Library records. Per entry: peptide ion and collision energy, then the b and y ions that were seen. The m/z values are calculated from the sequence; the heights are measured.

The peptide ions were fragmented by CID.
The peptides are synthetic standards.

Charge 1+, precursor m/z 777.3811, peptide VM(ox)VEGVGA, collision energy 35
[247.111,2] <b2>
[346.180,2] <b3>
[432.209,4] <y5>
[475.222,9] <b4>
[531.277,9] <y6>
[532.244,14] <b5>
[631.312,100] <b6>
[688.333,20] <b7>

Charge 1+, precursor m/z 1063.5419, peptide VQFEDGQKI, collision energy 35
[375.203,14] <b3>
[388.255,7] <y3>
[445.277,84] <y4>
[504.245,16] <b4>
[560.304,69] <y5>
[619.272,38] <b5>
[676.294,20] <b6>
[689.346,19] <y6>
[804.352,84] <b7>
[836.415,100] <y7>
[932.447,43] <b8>
[964.473,9] <y8>

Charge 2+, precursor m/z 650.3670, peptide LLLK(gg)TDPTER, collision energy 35
[227.175,9] <b2>
[304.162,1] <y2>
[340.259,4] <b3>
[405.209,2] <y3>
[480.741,19] <y7(2+)>
[502.262,68] <y4>
[537.283,100] <y8(2+)>
[582.397,32] <b4>
[593.825,22] <y9(2+)>
[617.289,23] <y5>
[683.445,11] <b5>
[718.337,72] <y6>
[798.472,32] <b6>
[960.474,25] <y7>
[996.572,1] <b8>
[1073.559,11] <y8>
[1125.615,4] <b9>